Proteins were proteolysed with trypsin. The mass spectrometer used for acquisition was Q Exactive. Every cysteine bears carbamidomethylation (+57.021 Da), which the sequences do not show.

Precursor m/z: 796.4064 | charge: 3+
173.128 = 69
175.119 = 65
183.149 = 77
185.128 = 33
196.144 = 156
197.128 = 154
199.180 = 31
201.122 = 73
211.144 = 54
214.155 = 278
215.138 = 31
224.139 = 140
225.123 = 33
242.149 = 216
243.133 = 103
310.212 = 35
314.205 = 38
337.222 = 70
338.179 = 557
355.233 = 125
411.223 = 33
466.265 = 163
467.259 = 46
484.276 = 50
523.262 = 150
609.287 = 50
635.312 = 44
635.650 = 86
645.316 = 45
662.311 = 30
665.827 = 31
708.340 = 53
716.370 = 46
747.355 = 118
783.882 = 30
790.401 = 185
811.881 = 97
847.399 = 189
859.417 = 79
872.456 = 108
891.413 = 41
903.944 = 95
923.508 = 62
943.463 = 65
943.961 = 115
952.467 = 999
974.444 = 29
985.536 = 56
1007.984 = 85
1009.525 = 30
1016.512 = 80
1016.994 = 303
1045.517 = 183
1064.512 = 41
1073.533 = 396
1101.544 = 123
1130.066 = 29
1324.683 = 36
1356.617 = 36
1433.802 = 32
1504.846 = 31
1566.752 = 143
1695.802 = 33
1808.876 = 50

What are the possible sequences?
1. QLLEPLAEYLGDHEIGRDYR [near certain]

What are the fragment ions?
- 952.47: y16²⁺
- 338.18: y2
- 1073.53: y18²⁺
- 1016.99: y17²⁺
- 214.16: a2
- 242.15: b2
- 847.40: y14²⁺
- 790.40: parent-H2O³⁺
- 1045.52: y8
- 466.27: b4-H2O
- 523.26: y8²⁺
- 224.14: b2-H2O
- 355.23: b3
- 747.36: y12²⁺
- 943.96: y16-NH3²⁺
- 243.13: int LE
- 811.88: y13²⁺
- 903.94: y15²⁺
- 1007.98: y17-H2O²⁺
- 1016.51: b18-H2O²⁺
- 183.15: int PL-CO
- 337.22: b3-H2O
- 175.12: y1
- 943.46: y16-H2O²⁺
- 211.14: int PL
- 609.29: y10²⁺
- 484.28: b4
- 1324.68: b12-H2O
- 225.12: b2-NH3
- 185.13: int LA
- 411.22: int EPLA
- 665.83: y11²⁺
- 215.14: int LE-CO
- 1130.07: y19²⁺

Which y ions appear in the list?
y1, y2, y8, y10, y11, y12, y13, y14, y15, y16, y17, y18 and y19.

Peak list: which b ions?
b2, b3 and b4.

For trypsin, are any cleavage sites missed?
The sequence shows 1: after R17.

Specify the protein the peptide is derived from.
L-ornithine N(5)-monooxygenase (pvdA, Q51548), residues 362 to 381.